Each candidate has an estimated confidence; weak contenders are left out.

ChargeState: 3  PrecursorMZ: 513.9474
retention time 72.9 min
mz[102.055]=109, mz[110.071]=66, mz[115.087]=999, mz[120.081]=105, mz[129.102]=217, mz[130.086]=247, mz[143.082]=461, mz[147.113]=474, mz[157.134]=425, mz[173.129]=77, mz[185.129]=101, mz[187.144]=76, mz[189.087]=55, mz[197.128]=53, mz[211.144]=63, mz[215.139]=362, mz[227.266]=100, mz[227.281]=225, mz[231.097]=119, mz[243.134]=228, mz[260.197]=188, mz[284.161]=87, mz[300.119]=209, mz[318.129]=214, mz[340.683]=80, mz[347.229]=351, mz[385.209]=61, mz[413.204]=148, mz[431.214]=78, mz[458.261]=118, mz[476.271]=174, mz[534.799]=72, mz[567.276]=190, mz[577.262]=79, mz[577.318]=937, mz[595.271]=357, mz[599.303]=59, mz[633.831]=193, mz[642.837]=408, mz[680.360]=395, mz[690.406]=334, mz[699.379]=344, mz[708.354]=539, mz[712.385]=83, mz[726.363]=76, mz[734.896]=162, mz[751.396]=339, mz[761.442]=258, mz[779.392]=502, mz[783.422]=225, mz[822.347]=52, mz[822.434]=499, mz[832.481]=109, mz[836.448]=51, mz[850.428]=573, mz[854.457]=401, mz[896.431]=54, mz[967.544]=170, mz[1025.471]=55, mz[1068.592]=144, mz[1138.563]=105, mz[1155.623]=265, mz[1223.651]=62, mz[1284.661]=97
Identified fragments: nothing assigned
Hits: unidentified

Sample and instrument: The proteins had been digested by trypsin. Fragmented by HCD.